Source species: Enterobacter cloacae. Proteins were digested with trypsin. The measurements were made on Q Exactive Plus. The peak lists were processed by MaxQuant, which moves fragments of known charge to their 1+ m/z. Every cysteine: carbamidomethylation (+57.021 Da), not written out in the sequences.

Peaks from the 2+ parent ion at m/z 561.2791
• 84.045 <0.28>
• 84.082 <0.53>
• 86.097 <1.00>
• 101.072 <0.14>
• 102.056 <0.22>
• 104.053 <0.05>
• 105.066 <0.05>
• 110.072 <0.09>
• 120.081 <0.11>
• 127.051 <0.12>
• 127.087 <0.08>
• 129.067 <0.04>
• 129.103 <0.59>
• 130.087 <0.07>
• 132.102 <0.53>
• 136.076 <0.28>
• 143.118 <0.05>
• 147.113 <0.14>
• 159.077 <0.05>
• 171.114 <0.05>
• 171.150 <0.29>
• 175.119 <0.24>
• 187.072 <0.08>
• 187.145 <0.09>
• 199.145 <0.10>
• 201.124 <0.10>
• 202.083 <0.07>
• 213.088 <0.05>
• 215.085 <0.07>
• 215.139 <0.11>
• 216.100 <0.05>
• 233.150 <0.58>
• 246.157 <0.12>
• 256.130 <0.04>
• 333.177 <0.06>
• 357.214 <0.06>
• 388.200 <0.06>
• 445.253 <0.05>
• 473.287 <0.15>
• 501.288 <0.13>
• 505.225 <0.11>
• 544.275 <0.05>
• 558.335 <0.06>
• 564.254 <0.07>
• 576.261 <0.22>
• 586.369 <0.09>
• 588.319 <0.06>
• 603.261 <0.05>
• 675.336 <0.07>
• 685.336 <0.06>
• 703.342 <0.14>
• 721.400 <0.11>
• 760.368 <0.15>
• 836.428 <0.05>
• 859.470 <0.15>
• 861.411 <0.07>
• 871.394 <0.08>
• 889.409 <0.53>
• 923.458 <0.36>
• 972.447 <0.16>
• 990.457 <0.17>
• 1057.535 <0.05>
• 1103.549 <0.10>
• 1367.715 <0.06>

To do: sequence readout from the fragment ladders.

The precursor ion at m/z 561.2791 carries charge 2+, so its neutral mass is 1120.544 Da.

b ions in order from the N-terminus, measured from a proton (1.007):
b? 388.200: +387.193 = an open gap
b? 501.288: +113.088 = L/I
b? 588.319: +87.031 = S
b? 703.342: +115.023 = D
b? 760.368: +57.026 = G
b? 889.409: +129.041 = E
b? 990.457: +101.048 = T
From the final b ion to the full peptide (MH+, water subtracted): 113.08 = L/I

Partial sequence: {387.193}LSDGETL. Any L could be I.

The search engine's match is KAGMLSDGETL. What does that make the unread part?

KAGM weighs 387.194, for the gap of 387.193.
The peptide's calculated mass is 1120.543 Da.

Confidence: near certain
Ion assignments:
mz,ion
86.097,imm. L/I
233.150,y2
84.082,imm. K-NH3
132.102,y1
889.409,b9
84.045,imm. E-H2O
102.056,imm. E
990.457,b10
972.447,b10-H2O
760.368,b8
703.342,b7
501.288,b5
215.139,y2-H2O
871.394,b9-H2O
861.411,a9
388.200,b4
685.336,b7-H2O
588.319,b6
603.261,y6-H2O
104.053,imm. M